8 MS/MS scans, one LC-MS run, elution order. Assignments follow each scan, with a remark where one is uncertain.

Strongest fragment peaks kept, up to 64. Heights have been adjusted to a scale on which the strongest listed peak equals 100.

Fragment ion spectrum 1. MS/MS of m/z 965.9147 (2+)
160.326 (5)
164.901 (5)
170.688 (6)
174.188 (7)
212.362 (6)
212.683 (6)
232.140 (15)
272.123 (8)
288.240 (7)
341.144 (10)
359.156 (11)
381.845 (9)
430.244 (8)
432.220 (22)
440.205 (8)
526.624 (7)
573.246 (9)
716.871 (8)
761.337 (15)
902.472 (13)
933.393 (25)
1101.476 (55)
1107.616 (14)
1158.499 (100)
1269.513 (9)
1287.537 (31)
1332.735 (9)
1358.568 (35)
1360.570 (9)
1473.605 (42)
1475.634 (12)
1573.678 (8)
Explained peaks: 232.140 y2 +GR, 432.220 y4 +AE, 761.337 y7 +S[+27.9949]VD, 933.393 y9 +GD, 1101.476 y11 +PA, 1158.499 y12 +G, 1287.537 y13 +E, 1358.568 y14 +A, 1473.605 y15 +D, 272.123 b3 +VGD, 359.156 b4 +S, 573.246 b6 +VD, 341.144 b4-H2O
Best match: VGDSVDAEGPAGDS[+27.9949]VDAEGR
P(correct): 85%
Calculated mass: 1929.8188 Da
Bond coverage: 11 of 19
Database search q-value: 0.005
Source protein: Chloride intracellular channel protein 6 (CLIC6, Q96NY7)

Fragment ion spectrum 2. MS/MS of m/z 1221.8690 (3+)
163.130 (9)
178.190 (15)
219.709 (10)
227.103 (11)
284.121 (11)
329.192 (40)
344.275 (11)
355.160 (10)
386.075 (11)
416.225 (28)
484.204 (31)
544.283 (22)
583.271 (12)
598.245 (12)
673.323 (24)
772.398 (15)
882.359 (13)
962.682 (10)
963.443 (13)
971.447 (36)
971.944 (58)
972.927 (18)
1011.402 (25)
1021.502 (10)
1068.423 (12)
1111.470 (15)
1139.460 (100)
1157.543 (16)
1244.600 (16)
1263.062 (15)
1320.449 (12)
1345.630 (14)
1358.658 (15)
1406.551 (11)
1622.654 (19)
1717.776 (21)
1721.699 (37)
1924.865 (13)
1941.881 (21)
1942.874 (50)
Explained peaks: 329.192 y3 +PGR, 416.225 y4 +S, 544.283 y6 +GA, 673.323 y7 +E, 772.398 y8 +V, 1157.543 y12, 1244.600 y13 +S, 1345.630 y14 +T, 1717.776 y18, 1942.874 y20 +PQ, 971.944 y20(2+), 1263.062 y26(2+), 882.359 b9, 1011.402 b10 +E, 1068.423 b11 +G, 1139.460 b12 +A, 1622.654 b17, 1721.699 b18 +V, 1924.865 y20-H2O, 963.443 y20-NH3(2+), 1111.470 a12, 227.103 internal PE, 355.160 internal EGAP, 484.204 internal PEGAE, 583.271 internal PEGAEV, 598.245 internal PQGGEE
Best match: GAHGETEAEEGAPEGAEVPQGGEETSGAQQ[+0.9840]VEGASPGR
P(correct): 50%
Could also be: GAHGETEAEEGAPEGAEVPQGGEETSGAQ[+0.9840]QVEGASPGR (confidence 40%)
The doubt is over which residue is modified.
Source protein: Chloride intracellular channel protein 6 (CLIC6, Q96NY7)

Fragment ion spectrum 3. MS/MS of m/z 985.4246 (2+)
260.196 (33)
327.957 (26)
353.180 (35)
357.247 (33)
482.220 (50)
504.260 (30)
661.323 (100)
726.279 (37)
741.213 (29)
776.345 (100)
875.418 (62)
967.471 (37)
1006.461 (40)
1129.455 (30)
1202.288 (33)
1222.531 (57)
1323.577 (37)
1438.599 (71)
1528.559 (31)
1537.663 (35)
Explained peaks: 661.323 y6, 776.345 y7 +N[+0.9840], 875.418 y8 +V, 1006.461 y9 +M, 1222.531 y11 +SE, 1323.577 y12 +T, 1438.599 y13 +D, 1537.663 y14 +V
Best match: MAETVDTSEMVN[+0.9840]GATEQR
P(correct): 90%
Calculated mass: 1968.8405 Da
Bond coverage: 8 of 17
Source protein: Spectrin beta chain, non-erythrocytic 1 (SPTBN1, Q01082)

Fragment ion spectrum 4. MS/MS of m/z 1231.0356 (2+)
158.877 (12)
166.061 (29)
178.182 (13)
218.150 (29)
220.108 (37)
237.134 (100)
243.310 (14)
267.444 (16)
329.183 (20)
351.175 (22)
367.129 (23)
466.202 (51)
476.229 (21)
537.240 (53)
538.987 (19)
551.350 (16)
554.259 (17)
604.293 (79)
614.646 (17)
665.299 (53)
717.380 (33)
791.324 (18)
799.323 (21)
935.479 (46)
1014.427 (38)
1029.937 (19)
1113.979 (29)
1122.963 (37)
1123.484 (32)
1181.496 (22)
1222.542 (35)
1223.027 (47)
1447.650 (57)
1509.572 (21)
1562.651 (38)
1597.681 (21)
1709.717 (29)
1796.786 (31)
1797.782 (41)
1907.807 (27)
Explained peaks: 218.150 y2 +AK, 476.229 y4 +EE, 604.293 y6 +GA, 717.380 y7 +L, 935.479 y9 +AF, 1447.650 y13, 1562.651 y14 +D, 1709.717 y15 +F, 1796.786 y16 +S, 1181.496 y21(2+), 237.134 b2 +VH, 351.175 b3 +N, 466.202 b4 +D, 537.240 b5 +A, 665.299 b6 +Q, 1014.427 b9 +SFD, 799.323 b14(2+), 329.183 y3-H2O, 1907.807 y17-NH3, 1509.572 b13-NH3, 1222.542 prec-NH3(2+), 1797.782 y16 13C
Best match: VHNDAQSFDYD[-18.0106]HDAFLGAEEAK
P(correct): 45%
Could also be: VHNDAQSFDYDHD[-18.0106]AFLGAEEAK (confidence 45%)
The doubt is over which residue is modified.
Source protein: Calumenin (CALU, O43852)

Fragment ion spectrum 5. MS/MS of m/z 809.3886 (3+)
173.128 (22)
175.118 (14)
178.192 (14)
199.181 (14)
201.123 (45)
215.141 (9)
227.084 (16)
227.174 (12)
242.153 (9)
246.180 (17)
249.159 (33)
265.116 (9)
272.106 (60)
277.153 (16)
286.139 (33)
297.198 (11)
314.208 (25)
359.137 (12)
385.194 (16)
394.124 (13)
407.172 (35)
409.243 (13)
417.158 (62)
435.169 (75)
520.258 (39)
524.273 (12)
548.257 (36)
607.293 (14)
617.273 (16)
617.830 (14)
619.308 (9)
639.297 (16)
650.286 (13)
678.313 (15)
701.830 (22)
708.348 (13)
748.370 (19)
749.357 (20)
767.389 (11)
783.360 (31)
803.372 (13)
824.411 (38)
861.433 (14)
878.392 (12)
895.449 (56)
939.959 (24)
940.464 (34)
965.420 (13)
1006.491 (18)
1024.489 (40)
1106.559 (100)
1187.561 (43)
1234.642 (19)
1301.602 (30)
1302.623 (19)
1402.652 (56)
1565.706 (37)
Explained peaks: 246.180 y2 +VK, 409.243 y3 +Y, 524.273 y4 +D, 639.297 y5 +D, 767.389 y6 +K, 824.411 y7 +G, 895.449 y8 +A, 1024.489 y9 +E, 1187.561 y10 +Y, 1301.602 y11 +N, 1565.706 y13 +YT, 783.360 y13(2+), 939.959 y16(2+) +SLI, 272.106 b2 +C[+39.9949]K, 435.169 b3 +Y, 548.257 b4 +I, 748.370 b6 +SL, 1402.652 b11, 701.830 b11(2+), 417.158 b3-H2O, 617.273 b5-H2O, 1006.491 b8-H2O, 407.172 a3, 520.258 a4, 803.372 prec-H2O(3+), 173.128 internal IS-CO, 199.181 internal LI-CO, 201.123 internal IS, 227.174 internal LI, 249.159 internal YI-CO, 265.116 internal YT, 277.153 internal YI, 314.208 internal ISL, 394.124 internal DDY, 940.464 y16(2+) 13C
Best match: C[+39.9949]KYISLIYTNYEAGKDDYVK
P(correct): 75%

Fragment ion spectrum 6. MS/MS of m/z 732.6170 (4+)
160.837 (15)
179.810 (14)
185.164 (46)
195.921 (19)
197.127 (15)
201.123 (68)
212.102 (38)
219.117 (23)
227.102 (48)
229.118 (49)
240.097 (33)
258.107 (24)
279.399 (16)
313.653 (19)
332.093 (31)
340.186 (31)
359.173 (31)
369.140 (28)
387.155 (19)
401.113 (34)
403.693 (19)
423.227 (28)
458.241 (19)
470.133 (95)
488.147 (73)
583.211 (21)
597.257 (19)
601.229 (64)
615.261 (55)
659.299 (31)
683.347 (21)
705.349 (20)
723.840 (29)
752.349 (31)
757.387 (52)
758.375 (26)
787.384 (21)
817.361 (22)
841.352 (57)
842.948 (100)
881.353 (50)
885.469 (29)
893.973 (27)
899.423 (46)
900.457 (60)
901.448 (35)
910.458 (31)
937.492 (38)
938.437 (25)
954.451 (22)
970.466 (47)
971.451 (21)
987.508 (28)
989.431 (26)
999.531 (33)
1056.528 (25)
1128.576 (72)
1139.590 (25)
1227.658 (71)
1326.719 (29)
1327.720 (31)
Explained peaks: 659.299 y6, 787.384 y7 +K, 999.531 y9 +VI, 1128.576 y10 +E, 1227.658 y11 +V, 1326.719 y12 +V, 842.948 y15(2+) +PNF, 987.508 y18(2+) +TST, 900.457 y24(3+), 229.118 b2 +VE, 615.261 b5 +EQE, 841.352 b7 +PE, 954.451 b8 +L, 597.257 b5-H2O, 201.123 a2, 340.186 internal PEL, 359.173 internal PNF, 458.241 internal PNFV, 1327.720 y12 13C
Best match: VEEQEPELTSTPNFVVEVIKN[-17.0265]DDGKK
P(correct): 35%

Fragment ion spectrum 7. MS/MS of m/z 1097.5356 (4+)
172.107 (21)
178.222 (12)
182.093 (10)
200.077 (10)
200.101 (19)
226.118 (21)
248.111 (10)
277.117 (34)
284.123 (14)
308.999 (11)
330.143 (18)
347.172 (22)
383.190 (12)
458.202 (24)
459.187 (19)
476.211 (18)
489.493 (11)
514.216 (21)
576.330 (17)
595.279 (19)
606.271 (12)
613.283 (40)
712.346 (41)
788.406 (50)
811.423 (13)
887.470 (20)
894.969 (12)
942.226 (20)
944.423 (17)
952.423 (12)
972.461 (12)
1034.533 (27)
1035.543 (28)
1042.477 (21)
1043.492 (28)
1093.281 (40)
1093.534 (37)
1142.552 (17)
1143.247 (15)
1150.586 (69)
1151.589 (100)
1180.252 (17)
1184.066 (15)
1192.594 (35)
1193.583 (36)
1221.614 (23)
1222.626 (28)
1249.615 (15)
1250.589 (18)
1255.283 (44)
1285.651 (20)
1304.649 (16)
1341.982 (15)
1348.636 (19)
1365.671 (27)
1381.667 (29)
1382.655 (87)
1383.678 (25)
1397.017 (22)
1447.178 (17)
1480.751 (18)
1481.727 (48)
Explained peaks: 576.330 y4, 788.406 y6 +PD, 887.470 y7 +V, 1034.533 y8 +F, 1285.651 y10 +NH, 894.969 y15(2+), 1192.594 y20(2+), 1142.552 y28(3+), 1180.252 y29(3+) +I, 1255.283 y31(3+) +PQ, 200.101 b2 +QA, 347.172 b3 +F, 476.211 b4 +E, 1184.066 y20-NH3(2+), 182.093 b2-H2O, 330.143 b3-NH3, 458.202 b4-H2O, 459.187 b4-NH3, 1348.636 b11-H2O, 172.107 a2, 1035.543 y8 13C
Best match: QAFEFPQINYQKYC[+57.0215]GKPYTYAYGLGLNHFVPDRLC[+57.0215]K via the M+1 peak
P(correct): 90%
Calculated mass: 4385.1190 Da
Bond coverage: 13 of 35
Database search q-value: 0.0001
Source protein: Retinoid isomerohydrolase (RPE65, Q16518)

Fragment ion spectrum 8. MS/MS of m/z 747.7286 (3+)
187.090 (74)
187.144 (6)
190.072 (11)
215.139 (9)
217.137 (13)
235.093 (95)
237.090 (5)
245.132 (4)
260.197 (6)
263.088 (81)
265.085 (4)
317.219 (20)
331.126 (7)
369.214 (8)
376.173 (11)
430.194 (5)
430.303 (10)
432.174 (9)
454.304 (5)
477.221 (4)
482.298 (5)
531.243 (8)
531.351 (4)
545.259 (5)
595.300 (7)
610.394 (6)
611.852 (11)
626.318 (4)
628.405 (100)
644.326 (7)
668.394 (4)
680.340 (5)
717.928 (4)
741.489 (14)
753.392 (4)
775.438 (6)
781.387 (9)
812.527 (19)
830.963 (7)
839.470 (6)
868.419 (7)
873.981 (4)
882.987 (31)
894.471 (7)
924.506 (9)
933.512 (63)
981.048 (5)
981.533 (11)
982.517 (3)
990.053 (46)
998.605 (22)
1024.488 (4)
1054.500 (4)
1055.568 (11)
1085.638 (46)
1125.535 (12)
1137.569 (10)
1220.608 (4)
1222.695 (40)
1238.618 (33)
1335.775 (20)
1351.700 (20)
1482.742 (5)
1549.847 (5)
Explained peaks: no assignments
Best match: none found

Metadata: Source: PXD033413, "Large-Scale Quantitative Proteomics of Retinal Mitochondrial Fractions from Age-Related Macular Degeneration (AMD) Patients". Sample species: Homo sapiens. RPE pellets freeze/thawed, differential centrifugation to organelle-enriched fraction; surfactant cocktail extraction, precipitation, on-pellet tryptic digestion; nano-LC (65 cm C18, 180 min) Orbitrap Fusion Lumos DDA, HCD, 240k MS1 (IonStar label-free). Experimental condition: material: retinal pigment epithelium, organelle-enriched fraction; clinical group: no AMD (Minnesota Grading System stage 1). Proteins were subjected to digestion with trypsin. Data were collected on Orbitrap Fusion Lumos.